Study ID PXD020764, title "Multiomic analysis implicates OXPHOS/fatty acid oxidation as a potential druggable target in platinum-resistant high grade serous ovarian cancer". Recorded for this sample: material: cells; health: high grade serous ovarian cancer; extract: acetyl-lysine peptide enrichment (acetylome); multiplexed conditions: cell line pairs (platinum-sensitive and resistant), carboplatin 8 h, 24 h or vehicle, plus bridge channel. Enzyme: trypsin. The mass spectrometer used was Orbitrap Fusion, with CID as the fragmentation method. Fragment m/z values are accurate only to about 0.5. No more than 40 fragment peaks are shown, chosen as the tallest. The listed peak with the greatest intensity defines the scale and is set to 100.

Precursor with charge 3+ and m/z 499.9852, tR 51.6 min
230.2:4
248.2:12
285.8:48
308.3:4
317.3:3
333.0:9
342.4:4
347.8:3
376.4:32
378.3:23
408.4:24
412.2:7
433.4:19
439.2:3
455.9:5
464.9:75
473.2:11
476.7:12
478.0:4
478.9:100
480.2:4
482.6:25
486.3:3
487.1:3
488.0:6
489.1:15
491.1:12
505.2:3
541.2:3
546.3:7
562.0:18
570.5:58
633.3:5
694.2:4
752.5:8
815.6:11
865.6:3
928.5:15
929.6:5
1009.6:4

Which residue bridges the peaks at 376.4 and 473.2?
The two peaks differ by 96.8; this matches proline (P), residue mass 97.1.

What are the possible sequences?
[TMT6plex]-TGTVGK[Acetyl]LPPK[TMT6plex] - firm, 98%

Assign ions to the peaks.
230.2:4 n/a
248.2:12 n/a
285.8:48 n/a
308.3:4 n/a
317.3:3 n/a
333.0:9 n/a
342.4:4 y4 2+
347.8:3 n/a
376.4:32 y1
378.3:23 n/a
408.4:24 b6 2+
412.2:7 n/a
433.4:19 n/a
439.2:3 n/a
455.9:5 n/a
464.9:75 b7 2+
473.2:11 y2
476.7:12 n/a
478.0:4 n/a
478.9:100 n/a
480.2:4 n/a
482.6:25 n/a
486.3:3 n/a
487.1:3 n/a
488.0:6 n/a
489.1:15 n/a
491.1:12 n/a
505.2:3 n/a
541.2:3 n/a
546.3:7 n/a
562.0:18 b9 2+
570.5:58 y3
633.3:5 n/a
694.2:4 n/a
752.5:8 n/a
815.6:11 b6
865.6:3 n/a
928.5:15 b7
929.6:5 b7 isotope
1009.6:4 y7

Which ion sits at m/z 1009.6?
At m/z 1009.6: y7, corresponding to the last 7 residues (VGKLPPK), charge 1+.

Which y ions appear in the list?
y1, y2, y3, y4 and y7.

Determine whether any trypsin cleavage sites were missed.
Count: 0.

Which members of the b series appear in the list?
b6, b7 and b9.